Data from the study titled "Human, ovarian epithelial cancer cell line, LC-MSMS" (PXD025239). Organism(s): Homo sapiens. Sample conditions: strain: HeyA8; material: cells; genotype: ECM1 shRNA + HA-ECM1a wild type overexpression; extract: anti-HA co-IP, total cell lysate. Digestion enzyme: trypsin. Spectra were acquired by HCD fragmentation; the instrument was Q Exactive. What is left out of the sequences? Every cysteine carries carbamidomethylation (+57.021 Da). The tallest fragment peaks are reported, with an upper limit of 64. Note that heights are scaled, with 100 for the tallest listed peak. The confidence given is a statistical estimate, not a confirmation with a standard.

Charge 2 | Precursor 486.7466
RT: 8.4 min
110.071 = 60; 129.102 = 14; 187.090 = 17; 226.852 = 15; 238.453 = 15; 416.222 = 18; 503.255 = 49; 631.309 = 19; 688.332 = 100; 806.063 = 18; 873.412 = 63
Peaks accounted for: y4 416.22 | y5 +S 503.26 | y6 +Q 631.31 | y7 +G 688.33 | y9 +GQ 873.41 | a2 129.10
First choice: VGQGQSSGPR (prob. 99%)
Molecular formula: C38H65N15O15
Precursor error: +0.2 ppm
Bond coverage: 5 of 9
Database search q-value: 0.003
Source protein: Filaggrin (FLG, P20930)
Species: Homo sapiens
Measured neutral mass: 971.479 Da
Cleavage: one end was not made by the enzyme
Residues the ladder does not order: G2-Q3, S7-R10